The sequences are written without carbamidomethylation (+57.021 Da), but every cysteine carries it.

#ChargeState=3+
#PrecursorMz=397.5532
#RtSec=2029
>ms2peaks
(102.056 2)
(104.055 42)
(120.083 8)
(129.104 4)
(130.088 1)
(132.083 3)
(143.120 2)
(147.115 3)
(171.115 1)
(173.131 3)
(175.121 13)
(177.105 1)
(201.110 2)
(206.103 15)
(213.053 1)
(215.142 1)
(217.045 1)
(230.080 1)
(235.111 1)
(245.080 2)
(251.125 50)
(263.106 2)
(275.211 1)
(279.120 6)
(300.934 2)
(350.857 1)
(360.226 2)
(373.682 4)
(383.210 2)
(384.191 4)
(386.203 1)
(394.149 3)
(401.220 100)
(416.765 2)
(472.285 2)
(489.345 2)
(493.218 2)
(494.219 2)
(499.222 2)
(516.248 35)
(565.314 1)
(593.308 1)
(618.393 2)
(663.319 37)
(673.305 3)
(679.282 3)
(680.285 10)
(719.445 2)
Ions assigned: y1 = 147.12, y2 = 275.21, y4 = 489.35, y5 = 618.39, y6 = 719.45, y6^2 = 360.23, y7^2 = 416.77, b2 = 230.08, y1-18 = 129.10, y1-17 = 130.09, y8-18^2 = 472.29, b2-17 = 213.05, imm E = 102.06
First choice: NDELTETLKK
Estimated probability: 90%
Modifications: none
Molecular formula: C50H87N13O20
Monoisotopic mass: 1189.6190 Da
Precursor mass error: +15.7 ppm
Bonds covered: 7 of 9
Protein's organism: Carnobacterium maltaromaticum
Measured neutral mass: 1189.638 Da

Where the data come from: Recorded for this sample: material: bacterial cells; medium: meat simulation medium; time: exponential growth phase. Protease for the digest: trypsin. Fragment spectra were generated by HCD and measured on Q Exactive HF-X.